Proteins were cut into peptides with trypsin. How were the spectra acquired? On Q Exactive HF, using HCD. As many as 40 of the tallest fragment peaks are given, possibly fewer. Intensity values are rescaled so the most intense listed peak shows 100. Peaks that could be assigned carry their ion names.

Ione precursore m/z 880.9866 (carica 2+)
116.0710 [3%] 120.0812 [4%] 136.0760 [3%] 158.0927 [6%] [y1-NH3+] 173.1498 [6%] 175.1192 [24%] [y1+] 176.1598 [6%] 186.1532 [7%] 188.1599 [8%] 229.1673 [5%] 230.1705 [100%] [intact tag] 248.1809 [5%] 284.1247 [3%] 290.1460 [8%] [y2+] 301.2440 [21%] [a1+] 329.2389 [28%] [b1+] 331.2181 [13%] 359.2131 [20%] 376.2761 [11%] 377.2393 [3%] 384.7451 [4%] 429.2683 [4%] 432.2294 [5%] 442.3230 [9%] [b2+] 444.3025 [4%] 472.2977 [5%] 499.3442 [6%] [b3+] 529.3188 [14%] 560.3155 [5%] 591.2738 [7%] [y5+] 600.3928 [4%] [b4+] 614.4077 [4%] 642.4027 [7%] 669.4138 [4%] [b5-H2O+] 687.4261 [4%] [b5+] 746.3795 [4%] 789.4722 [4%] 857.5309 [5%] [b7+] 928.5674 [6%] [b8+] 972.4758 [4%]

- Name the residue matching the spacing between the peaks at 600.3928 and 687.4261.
  Gap 87.0333: serine (S), residue mass 87.0320.

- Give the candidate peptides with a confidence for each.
  [+229.1629]-VLGTSVAAIEATEDR
Conf.: almost certain, 99%

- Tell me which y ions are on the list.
  y1, y2 and y5.